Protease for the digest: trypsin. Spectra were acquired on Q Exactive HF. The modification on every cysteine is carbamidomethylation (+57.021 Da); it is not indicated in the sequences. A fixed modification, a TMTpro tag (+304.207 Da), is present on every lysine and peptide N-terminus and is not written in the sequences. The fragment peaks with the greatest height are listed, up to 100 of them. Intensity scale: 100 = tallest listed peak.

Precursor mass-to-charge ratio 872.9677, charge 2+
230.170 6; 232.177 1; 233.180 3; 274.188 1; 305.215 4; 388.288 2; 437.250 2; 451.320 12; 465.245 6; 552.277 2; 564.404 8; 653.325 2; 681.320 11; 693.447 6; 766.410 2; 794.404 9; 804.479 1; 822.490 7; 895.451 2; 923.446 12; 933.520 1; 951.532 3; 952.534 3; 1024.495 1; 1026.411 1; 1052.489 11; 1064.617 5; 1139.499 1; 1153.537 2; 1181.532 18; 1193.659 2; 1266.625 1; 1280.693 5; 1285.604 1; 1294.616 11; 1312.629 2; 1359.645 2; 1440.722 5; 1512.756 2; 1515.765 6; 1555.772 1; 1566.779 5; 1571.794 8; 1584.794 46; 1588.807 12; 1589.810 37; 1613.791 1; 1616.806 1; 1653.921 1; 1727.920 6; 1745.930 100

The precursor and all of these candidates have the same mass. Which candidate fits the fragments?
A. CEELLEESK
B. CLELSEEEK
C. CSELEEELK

(C)
b and y ions matched to peaks: 4 for A, 4 for B and 16 for C.

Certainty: almost certain
Marked peaks:
| m/z | ion |
|---|---|
| 305.215 | cleaved tag |
| 437.250 | a1 |
| 451.320 | y1 |
| 465.245 | b1 |
| 552.277 | b2 |
| 564.404 | y2 |
| 653.325 | a3 |
| 681.320 | b3 |
| 693.447 | y3 |
| 766.410 | a4 |
| 794.404 | b4 |
| 804.479 | y4-H2O |
| 822.490 | y4 |
| 895.451 | a5 |
| 923.446 | b5 |
| 933.520 | y5-H2O |
| 951.532 | y5 |
| 952.534 | y5 M+1 |
| 1024.495 | a6 |
| 1052.489 | b6 |
| 1064.617 | y6 |
| 1153.537 | a7 |
| 1181.532 | b7 |
| 1193.659 | y7 |
| 1266.625 | a8 |
| 1280.693 | y8 |
| 1294.616 | b8 |